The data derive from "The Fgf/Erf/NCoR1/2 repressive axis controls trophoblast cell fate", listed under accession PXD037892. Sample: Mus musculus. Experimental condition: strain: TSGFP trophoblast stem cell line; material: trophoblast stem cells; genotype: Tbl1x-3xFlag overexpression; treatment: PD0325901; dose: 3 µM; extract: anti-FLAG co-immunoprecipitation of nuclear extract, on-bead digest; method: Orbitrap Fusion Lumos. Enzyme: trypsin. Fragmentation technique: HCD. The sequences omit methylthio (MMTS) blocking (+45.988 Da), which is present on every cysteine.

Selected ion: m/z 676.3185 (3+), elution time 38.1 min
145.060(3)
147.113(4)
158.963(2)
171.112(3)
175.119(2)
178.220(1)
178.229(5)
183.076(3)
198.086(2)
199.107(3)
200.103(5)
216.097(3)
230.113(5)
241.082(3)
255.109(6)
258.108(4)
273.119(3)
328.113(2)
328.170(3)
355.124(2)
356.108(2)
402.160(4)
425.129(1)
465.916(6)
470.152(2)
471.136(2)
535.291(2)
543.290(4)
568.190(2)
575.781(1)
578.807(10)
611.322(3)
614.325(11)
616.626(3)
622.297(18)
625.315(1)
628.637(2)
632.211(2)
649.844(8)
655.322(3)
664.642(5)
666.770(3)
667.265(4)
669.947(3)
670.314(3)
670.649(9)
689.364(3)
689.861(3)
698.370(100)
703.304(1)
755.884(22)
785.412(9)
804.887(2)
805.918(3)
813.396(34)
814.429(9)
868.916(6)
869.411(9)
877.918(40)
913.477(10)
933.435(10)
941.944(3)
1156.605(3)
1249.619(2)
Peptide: GSQEDDPAASQRPPSNSGVK, probability 0.99
Modifications: none; Formula: C81H131N27O34; Error: -0.7 ppm; Explained intensity: 73%; Cleavages seen: 11 of 19; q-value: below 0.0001; From protein: Transcription factor 20 (Tcf20, Q9EPQ8)
Peaks accounted for: 145.060 = b(2); 147.113 = y(1); 198.086 = internal SQ-H2O; 216.097 = internal SQ; 230.113 = internal AAS; 255.109 = b(3)-H2O; 258.108 = internal QE; 273.119 = b(3); 328.113 = internal DDP; 402.160 = b(4); 535.291 = y(10)++; 578.807 = y(11)++; 611.322 = internal PAASQR; 614.325 = y(12)++; 632.211 = b(6); 649.844 = y(13)++; 670.314 = parent-H2O+++; 670.649 = parent-NH3+++; 689.364 = y(14)-H2O++; 689.861 = y(14)-NH3++; 698.370 = y(14)++; 755.884 = y(15)++; 785.412 = y(8); 804.887 = y(16)-NH3++; 813.396 = y(16)++; 868.916 = y(17)-H2O++; 869.411 = y(17)-NH3++; 877.918 = y(17)++; 933.435 = y(18)-NH3++; 941.944 = y(18)++; 1156.605 = y(11)